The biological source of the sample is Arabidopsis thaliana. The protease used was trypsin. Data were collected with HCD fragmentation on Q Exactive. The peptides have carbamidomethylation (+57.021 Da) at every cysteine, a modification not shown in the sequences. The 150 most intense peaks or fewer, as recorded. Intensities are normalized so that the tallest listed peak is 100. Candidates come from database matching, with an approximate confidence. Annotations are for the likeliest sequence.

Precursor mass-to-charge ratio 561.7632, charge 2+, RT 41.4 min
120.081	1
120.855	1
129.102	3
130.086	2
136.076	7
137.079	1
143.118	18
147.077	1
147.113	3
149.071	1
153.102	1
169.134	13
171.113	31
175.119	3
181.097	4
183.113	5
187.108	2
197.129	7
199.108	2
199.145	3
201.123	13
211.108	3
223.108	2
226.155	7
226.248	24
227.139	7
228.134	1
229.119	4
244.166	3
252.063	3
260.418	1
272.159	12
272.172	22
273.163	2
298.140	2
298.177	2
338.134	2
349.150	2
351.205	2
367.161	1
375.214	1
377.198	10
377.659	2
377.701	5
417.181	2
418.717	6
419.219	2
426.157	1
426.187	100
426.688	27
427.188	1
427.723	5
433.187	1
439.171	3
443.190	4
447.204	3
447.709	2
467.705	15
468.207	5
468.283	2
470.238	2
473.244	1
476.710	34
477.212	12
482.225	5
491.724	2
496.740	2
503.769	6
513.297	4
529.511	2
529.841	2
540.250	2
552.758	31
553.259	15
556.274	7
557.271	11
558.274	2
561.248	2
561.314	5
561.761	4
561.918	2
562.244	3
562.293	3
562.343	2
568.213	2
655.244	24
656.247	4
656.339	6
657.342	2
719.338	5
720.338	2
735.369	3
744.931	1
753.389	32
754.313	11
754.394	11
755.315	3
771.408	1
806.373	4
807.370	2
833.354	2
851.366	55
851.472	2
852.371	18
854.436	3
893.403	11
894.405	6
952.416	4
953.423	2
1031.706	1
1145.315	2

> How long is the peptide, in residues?
Its length is 10 residues.

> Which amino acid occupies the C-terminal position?
Arginine (R).

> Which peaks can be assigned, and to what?
143.118 (a2) | 153.102 (b2-H2O) | 169.134 (int PV-CO) | 171.113 (b2) | 175.119 (y1) | 181.097 (int TP-H2O) | 187.108 (int VS) | 197.129 (int PV) | 199.108 (int TP) | 244.166 (a3) | 272.159 (b3) | 272.172 (y2) | 273.163 (b3 13C) | 298.177 (int TPV) | 351.205 (b4-H2O) | 377.198 (y7-H3PO4 2+) | 377.659 (y6 2+) | 377.701 (y7-H3PO4 2+ 13C) | 417.181 (y7-H2O 2+) | 426.187 (y7 2+) | 426.688 (y7 2+ 13C) | 427.188 (y7 2+ 13C2) | 427.723 (y8-H3PO4 2+) | 439.171 (y3) | 467.705 (y8-H2O 2+) | 468.207 (y8-H2O 2+ 13C) | 468.283 (b5) | 470.238 (y4-H3PO4) | 476.710 (y8 2+) | 477.212 (y8 2+ 13C) | 552.758 (precursor-H2O 2+) | 553.259 (precursor-H2O 2+ 13C) | 557.271 (y5-H3PO4) | 558.274 (y5-H3PO4 13C) | 561.761 (precursor 2+) | 568.213 (y4) | 655.244 (y5) | 656.247 (y5 13C) | 656.339 (y6-H3PO4) | 657.342 (y6-H3PO4 13C) | 754.313 (y6) | 755.315 (y6 13C) | 854.436 (y8-H3PO4) | 952.416 (y8) | 953.423 (y8 13C)

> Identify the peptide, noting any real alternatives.
GLTPVSES(+79.97)PR [0.99]

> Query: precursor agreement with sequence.
The computed m/z is 561.7632; the error is therefore 0.0 ppm.

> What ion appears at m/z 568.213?
The ion y4 accounts for m/z 568.213: the last 4 residues (ESPR), charge 1+.

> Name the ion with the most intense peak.
The peak at m/z 426.187 comes from y7 2+, that is, the last 7 residues (PVSESPR), charge 2+.

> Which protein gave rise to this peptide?
Mechanosensitive ion channel protein 6 (MSL6, Q9SYM1), residues 117 to 126.